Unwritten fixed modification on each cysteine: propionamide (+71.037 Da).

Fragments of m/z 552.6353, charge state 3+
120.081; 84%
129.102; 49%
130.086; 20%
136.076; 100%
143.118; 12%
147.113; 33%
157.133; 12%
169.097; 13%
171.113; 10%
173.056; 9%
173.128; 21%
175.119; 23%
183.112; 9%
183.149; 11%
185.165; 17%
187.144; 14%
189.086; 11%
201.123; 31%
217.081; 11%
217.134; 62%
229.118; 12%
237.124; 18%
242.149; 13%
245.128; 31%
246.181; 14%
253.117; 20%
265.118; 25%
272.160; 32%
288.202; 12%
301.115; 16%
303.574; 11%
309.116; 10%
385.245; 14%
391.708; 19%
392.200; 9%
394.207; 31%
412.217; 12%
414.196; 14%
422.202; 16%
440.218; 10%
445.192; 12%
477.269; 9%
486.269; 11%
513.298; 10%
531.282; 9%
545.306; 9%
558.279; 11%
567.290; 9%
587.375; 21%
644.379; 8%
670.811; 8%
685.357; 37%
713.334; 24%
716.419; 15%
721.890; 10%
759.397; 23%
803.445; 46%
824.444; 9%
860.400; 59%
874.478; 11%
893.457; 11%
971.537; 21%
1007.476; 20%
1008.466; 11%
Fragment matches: 147.11: y1, 246.18: y2, 587.38: y5, 716.42: y6, 803.45: y7, 874.48: y8, 971.54: y9, 486.27: y9²⁺, 272.16: b3, 385.25: b4, 513.30: b5, 685.36: b7, 129.10: y1-H2O, 130.09: y1-NH3, 477.27: y9-H2O²⁺, 301.12: internal QGD, 414.20: internal LQGD, 445.19: internal SEVE
Candidate: TGILQGDPASEVEIVK
Confidence: near certain
PTMs: none | Molecular formula: C72H122N18O26 | Matched intensity: 29% | Cleavages seen: 10 of 15 | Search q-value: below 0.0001 | Observed mass: 1654.884 Da

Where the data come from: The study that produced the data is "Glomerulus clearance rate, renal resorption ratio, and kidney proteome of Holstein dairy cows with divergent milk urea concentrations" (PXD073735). The sample was taken from Bos taurus. Sample details: strain: German Holstein; material: kidney cortex and medulla; medium: total mixed ration, 15% crude protein. The digesting enzyme was trypsin. Note that the instrument was Q Exactive HF.